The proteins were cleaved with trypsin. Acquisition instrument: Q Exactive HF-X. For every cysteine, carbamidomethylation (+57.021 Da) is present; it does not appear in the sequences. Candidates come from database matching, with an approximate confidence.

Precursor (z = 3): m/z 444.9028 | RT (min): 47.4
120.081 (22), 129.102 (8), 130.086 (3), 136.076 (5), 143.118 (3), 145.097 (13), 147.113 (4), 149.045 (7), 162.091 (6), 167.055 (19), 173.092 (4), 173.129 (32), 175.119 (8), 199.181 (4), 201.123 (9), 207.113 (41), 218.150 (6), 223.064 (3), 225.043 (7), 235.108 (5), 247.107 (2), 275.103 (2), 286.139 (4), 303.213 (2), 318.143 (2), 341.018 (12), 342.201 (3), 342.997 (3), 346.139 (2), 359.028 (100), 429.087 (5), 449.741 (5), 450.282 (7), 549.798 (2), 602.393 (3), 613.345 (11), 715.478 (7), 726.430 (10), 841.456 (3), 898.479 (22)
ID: SFSLGDIYFKR (firm, 99%)
Error: -0.6 ppm
Explained intensity: 35%
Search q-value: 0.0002
Marked peaks: {"120.081": "immonium F", "136.076": "immonium Y", "175.119": "y1", "207.113": "a2", "235.108": "b2", "286.139": "internal-LGD", "303.213": "y2", "449.741": "y7^2", "450.282": "y3", "549.798": "y9^2", "613.345": "y4", "726.430": "y5", "841.456": "y6", "898.479": "y7"}